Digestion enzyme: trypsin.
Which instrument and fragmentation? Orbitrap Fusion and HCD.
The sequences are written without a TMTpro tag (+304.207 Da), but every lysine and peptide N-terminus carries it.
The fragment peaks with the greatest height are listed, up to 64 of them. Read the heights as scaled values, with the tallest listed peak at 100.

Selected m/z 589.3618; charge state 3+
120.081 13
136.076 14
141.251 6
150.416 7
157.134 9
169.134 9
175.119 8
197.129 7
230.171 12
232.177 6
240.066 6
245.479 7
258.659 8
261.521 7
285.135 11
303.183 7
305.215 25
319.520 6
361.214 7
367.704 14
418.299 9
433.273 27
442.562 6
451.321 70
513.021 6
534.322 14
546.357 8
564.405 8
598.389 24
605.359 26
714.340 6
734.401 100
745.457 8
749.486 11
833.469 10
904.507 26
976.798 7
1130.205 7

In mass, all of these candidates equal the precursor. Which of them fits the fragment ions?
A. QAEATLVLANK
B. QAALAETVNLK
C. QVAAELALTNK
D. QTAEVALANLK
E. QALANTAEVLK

Option: D; peptide: QTAEVALANLK. Number of matched b and y ions: 3 for A, 3 for B, 2 for C, 9 for D and 3 for E.

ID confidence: almost certain
Fragment ions: whole tag = 305.215 | b1+ = 433.273 | y1+ = 451.321 | b2+ = 534.322 | y2+ = 564.405 | b3+ = 605.359 | b4+ = 734.401 | y4+ = 749.486 | b5+ = 833.469 | b6+ = 904.507